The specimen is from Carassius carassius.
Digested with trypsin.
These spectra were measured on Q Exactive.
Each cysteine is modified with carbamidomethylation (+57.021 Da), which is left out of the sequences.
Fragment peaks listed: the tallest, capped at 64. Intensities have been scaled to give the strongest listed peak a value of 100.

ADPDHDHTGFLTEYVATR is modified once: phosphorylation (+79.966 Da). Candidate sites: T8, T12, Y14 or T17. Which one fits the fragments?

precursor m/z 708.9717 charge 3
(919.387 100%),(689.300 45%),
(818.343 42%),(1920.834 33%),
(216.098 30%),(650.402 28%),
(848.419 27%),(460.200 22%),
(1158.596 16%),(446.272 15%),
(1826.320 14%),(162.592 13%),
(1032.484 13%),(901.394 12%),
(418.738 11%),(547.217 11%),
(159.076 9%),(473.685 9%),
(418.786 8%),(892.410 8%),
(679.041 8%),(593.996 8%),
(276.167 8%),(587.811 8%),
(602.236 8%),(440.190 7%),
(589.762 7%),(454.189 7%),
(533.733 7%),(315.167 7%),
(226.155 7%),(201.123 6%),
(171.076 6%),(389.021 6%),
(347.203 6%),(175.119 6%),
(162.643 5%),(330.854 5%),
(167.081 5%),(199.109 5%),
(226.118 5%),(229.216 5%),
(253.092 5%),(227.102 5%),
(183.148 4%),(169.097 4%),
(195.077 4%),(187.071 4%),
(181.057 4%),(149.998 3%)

With the modification on Y14 there is a fit to y5+ at 689.300 and y6+ at 818.343; with it on T12 there is not. Fits Y14, not T17: y2+ at 276.167, y3+ at 347.203 and y4+ at 446.272. The fragment evidence, y5+ at 689.300, y6+ at 818.343 and y7+ at 919.387, agrees with Y14 but not with T8. Position of the modification: Y14. Written out: ADPDHDHTGFLTEY(ph)VATR.

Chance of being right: 0.99
Fragment ions:
y1+	175.119
y2+	276.167
y3+	347.203
y4+	446.272
y5+	689.300
y6+	818.343
y7+	919.387
y7++	460.200
y8+	1032.484
b2+	187.071
b9++	473.685
b10++	547.217
y16-H2O+	1920.834
a2+	159.076
int DH	253.092